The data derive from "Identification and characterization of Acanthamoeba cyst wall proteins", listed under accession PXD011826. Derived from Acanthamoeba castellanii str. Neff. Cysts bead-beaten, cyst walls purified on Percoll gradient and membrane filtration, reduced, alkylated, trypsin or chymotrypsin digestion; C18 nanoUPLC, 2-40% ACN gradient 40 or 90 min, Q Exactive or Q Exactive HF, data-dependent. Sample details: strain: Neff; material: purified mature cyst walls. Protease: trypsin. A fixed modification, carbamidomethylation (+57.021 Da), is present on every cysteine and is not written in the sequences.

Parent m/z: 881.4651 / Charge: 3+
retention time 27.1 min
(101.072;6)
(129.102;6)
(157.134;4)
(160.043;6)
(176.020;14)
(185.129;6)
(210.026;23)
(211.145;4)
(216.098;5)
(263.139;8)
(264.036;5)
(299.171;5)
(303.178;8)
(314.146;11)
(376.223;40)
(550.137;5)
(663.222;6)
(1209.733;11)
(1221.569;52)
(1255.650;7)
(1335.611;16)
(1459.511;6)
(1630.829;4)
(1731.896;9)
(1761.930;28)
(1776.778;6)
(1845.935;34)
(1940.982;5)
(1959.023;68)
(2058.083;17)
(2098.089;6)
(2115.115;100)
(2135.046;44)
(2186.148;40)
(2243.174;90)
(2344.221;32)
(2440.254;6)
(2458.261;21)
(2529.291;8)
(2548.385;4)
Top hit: IANTGAGVINTQFRPVTCPVSGNLR (high, 90%)
Formula: C113H188N36O35S; Calculated mass: 2641.3759 Da; Mass error: -0.9 ppm; Share of listed intensity explained: 59%; Bond coverage: 10 of 24; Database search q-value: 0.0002
Peak assignments:
* 101.072 = Imm-Q
* 157.134 = a2
* 185.129 = b2
* 216.098 = int. NT
* 299.171 = b3
* 1731.896 = y15
* 1845.935 = y16
* 1959.023 = y17
* 2058.083 = y18
* 2098.089 = y19-NH3
* 2115.115 = y19
* 2186.148 = y20
* 2243.174 = y21
* 2344.221 = y22
* 2440.254 = y23-H2O
* 2458.261 = y23
* 2529.291 = y24